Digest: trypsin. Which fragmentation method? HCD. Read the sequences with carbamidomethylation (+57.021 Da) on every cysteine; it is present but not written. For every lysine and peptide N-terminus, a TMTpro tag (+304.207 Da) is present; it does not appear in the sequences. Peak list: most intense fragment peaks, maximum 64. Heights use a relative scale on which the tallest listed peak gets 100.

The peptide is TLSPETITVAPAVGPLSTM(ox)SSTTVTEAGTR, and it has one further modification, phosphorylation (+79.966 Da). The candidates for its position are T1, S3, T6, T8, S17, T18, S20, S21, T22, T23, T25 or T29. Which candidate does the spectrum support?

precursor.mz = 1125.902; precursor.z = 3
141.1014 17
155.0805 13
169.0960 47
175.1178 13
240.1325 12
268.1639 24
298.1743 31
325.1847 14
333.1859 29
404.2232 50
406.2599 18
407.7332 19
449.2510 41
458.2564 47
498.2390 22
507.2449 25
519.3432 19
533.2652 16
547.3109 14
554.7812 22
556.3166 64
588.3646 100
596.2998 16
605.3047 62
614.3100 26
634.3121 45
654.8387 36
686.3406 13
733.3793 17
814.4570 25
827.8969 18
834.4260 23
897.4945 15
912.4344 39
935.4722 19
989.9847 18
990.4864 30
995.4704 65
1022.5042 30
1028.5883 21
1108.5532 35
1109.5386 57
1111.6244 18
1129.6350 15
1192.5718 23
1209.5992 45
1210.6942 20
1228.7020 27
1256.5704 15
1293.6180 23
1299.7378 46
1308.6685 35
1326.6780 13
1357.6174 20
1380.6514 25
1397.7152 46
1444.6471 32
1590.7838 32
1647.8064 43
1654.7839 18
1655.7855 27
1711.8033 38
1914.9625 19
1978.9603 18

The modification must be on S3, not on T1, to fit b(1) at 406.2599 and b(2) at 519.3432. Ion evidence (b(3) at 686.3406 and b(5) at 912.4344) fits S3, not T6. ion(s): b(3) at 686.3406 and b(5) at 912.4344 | fits: S3 | does not fit: T8. Answer: S3 (TLS(ph)PETITVAPAVGPLSTM(ox)SSTTVTEAGTR).

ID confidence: 99%
Peak labels:
  141.1014 int AP-CO
  155.0805 int GP
  169.0960 int AP
  175.1178 y(1)
  240.1325 int APA
  268.1639 int VAP
  298.1743 int PLS
  325.1847 int PAVG
  333.1859 y(3)
  404.2232 y(4)
  406.2599 b(1)
  519.3432 b(2)
  533.2652 y(5)
  588.3646 b(3)-H3PO4
  634.3121 y(6)
  686.3406 b(3)
  733.3793 y(7)
  814.4570 b(5)-H3PO4
  827.8969 y(16)++
  834.4260 y(8)
  912.4344 b(5)
  935.4722 y(9)
  989.9847 y(20)++
  990.4864 y(20)++ 13C
  995.4704 b(6)-H2O
  1022.5042 y(10)
  1028.5883 b(7)-H3PO4
  1108.5532 b(7)-H2O
  1109.5386 y(11)
  1129.6350 b(8)-H3PO4
  1192.5718 y(12)-CH4SO
  1209.5992 b(8)-H2O
  1228.7020 b(9)-H3PO4
  1256.5704 y(12)
  1293.6180 y(13)-CH4SO
  1299.7378 b(10)-H3PO4
  1308.6685 b(9)-H2O
  1326.6780 b(9)
  1357.6174 y(13)
  1380.6514 y(14)-CH4SO
  1397.7152 b(10)
  1444.6471 y(14)
  1590.7838 y(16)-CH4SO
  1647.8064 y(17)-CH4SO
  1654.7839 y(16)
  1655.7855 y(16) 13C
  1711.8033 y(17)
  1914.9625 y(20)-CH4SO
  1978.9603 y(20)